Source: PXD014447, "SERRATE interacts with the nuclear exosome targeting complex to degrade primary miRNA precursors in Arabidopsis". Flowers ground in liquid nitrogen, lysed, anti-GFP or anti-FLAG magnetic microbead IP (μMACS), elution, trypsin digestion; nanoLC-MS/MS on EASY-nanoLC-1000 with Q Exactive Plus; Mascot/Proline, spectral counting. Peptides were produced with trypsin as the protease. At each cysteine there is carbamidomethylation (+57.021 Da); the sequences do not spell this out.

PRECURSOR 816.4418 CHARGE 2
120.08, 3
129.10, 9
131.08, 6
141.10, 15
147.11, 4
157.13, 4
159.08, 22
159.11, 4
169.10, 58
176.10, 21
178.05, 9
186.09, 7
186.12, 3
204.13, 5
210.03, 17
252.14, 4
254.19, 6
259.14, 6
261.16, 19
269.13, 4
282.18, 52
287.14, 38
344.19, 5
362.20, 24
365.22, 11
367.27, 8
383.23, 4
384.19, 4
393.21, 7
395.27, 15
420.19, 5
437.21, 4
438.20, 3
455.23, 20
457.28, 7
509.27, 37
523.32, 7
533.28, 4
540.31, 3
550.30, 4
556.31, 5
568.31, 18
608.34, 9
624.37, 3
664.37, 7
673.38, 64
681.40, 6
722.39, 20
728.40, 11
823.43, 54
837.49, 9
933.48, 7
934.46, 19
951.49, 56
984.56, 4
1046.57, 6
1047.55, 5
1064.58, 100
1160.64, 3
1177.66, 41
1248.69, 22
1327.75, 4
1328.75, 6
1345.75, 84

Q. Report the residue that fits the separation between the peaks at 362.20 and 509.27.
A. They sit 147.07 apart, and that matches phenylalanine (F) (residue mass 147.07).

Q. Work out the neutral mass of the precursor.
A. First m/z − 1.00728, then × 2: 1630.869 Da.

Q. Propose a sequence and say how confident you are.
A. TGQPAILQTNVFTGGK
Chance of being right: 99%

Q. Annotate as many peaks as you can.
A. 120.08: Imm-F | 129.10: y1-H2O | 131.08: a2 | 141.10: int(PA-CO) | 147.11: y1 | 159.08: b2 | 169.10: int(PA) | 186.09: int(GQ) | 186.12: y2-H2O | 204.13: y2 | 259.14: a3 | 261.16: y3 | 269.13: b3-H2O | 282.18: int(PAI) | 287.14: b3 | 344.19: y4-H2O | 362.20: y4 | 384.19: b4 | 395.27: int(PAIL) | 437.21: b5-H2O | 438.20: b5-NH3 | 455.23: b5 | 509.27: y5 | 523.32: int(PAILQ) | 540.31: a6 | 550.30: b6-H2O | 568.31: b6 | 608.34: y6 | 624.37: int(PAILQT) | 664.37: b7-NH3 | 673.38: y13²⁺ | 722.39: y7 | 728.40: y14-H2O²⁺ | 823.43: y8 | 933.48: y9-H2O | 934.46: y9-NH3 | 951.49: y9 | 1046.57: y10-H2O | 1047.55: y10-NH3 | 1064.58: y10 | 1160.64: y11-NH3 | 1177.66: y11 | 1248.69: y12 | 1327.75: y13-H2O | 1328.75: y13-H2O isotope | 1345.75: y13

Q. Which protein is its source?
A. Xyloglucan endotransglucosylase/hydrolase protein 4 (XTH4, Q39099), residues 119 to 134 (not unique: other genes encoding it, 1).

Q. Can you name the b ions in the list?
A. b2, b3, b4, b5 and b6.

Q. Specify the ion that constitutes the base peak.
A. m/z 1064.58 is identified as y10, representing the last 10 residues (LQTNVFTGGK), charge 1+.